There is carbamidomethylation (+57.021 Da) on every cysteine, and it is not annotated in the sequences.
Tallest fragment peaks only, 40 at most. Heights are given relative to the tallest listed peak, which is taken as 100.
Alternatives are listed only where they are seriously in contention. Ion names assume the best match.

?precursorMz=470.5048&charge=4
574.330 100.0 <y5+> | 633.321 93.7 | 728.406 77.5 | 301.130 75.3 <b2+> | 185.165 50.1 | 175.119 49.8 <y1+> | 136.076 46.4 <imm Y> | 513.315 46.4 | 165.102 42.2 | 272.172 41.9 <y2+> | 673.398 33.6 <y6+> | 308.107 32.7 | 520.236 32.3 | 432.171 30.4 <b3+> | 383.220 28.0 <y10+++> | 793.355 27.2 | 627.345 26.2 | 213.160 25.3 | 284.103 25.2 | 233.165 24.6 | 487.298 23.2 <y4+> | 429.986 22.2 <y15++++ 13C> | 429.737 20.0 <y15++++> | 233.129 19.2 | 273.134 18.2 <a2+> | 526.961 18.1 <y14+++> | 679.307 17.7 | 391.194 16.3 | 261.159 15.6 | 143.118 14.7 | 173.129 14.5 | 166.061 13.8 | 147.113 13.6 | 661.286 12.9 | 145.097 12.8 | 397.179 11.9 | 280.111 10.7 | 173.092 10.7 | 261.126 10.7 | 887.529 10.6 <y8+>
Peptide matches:
1. YHMATKPYTIVSSKPR (99%)
Formula: C85H135N23O23S; Precursor mass error: +4.2 ppm; From protein: NADH dehydrogenase [ubiquinone] 1 beta subcomplex subunit 6 (Ndufb6, Q3UIU2)

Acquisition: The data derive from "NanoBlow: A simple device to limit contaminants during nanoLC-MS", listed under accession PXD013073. The sample originates from Mus musculus. Experimental condition: material: brain tryptic digest; dose: 100 ng peptide injected. The digestion used trypsin. For these measurements the instrument was Q Exactive and fragmentation was done by HCD.